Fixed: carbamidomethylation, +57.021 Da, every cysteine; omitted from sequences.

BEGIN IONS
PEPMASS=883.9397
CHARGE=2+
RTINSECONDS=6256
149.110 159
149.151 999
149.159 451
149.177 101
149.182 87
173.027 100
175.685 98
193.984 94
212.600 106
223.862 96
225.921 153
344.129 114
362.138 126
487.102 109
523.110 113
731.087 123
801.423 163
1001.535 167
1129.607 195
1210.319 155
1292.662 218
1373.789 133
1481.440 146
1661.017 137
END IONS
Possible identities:
- MTELYQSLADLNNVR, 90%
Monoisotopic mass: 1765.8669 Da | Matched intensity: 23% | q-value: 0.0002 | From protein: Dystrophin (DMD, P11532) | Residues the ladder does not order: M1-E3, S7-L8, A9-R15
Fragment assignments:
| m/z | ion |
|---|---|
| 801.423 | y7 |
| 1001.535 | y9 |
| 1129.607 | y10 |
| 1292.662 | y11 |
| 362.138 | b3 |
| 344.129 | b3-H2O |

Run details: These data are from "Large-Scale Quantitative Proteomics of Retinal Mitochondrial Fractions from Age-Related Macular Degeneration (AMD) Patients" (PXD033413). Organism: Homo sapiens. Sample details: material: retinal pigment epithelium, organelle-enriched fraction; clinical group: early AMD (Minnesota Grading System stage 2). The peptides result from digestion with trypsin. Acquisition was done on Orbitrap Fusion Lumos.